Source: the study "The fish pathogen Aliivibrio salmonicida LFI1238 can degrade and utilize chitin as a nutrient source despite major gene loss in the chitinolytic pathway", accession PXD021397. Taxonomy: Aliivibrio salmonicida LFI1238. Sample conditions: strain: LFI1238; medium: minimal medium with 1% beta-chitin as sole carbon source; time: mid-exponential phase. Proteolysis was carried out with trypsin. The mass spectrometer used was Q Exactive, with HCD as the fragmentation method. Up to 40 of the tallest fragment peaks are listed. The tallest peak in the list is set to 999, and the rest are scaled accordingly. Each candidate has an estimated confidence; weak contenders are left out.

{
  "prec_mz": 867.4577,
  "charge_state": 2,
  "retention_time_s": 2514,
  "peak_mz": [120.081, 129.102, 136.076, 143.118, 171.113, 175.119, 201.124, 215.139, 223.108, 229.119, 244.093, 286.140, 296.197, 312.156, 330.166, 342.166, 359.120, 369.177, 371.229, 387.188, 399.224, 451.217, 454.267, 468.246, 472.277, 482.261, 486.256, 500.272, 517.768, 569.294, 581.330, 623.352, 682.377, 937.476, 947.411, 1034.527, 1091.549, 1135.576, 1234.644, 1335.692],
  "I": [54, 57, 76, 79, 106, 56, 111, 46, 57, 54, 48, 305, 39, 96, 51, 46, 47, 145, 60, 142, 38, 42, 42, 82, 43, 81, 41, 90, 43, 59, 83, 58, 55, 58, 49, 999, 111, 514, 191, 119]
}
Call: GLDLTVTPAGGETFVTR
Probability correct: 0.99
Modified residues: none | Bond coverage: 9 of 16 | Protein match: Cysteine--tRNA ligase (cysS, B6EH43) | Precursor neutral mass: 1732.901 Da | Residues whose order the peaks leave open: G1-L2, A9-E12, T13-T16
Assignments:
- 175.119: y(1)+ +R
- 623.352: y(5)+
- 937.476: y(9)+
- 1034.527: y(10)+ +P
- 517.768: y(10)++
- 1135.576: y(11)+ +T
- 1234.644: y(12)+ +V
- 1335.692: y(13)+ +T
- 171.113: b(2)+ +GL
- 286.140: b(3)+ +D
- 399.224: b(4)+ +L
- 500.272: b(5)+ +T
- 482.261: b(5)-H2O+
- 581.330: b(6)-H2O+
- 682.377: b(7)-H2O+
- 143.118: a(2)+
- 371.229: a(4)+
- 472.277: a(5)+
- 201.124: internal-TV
- 215.139: internal-LT
- 229.119: internal-LD
- 244.093: internal-GGE
- 312.156: internal-DLT-H2O
- 330.166: internal-DLT
- 120.081: immonium F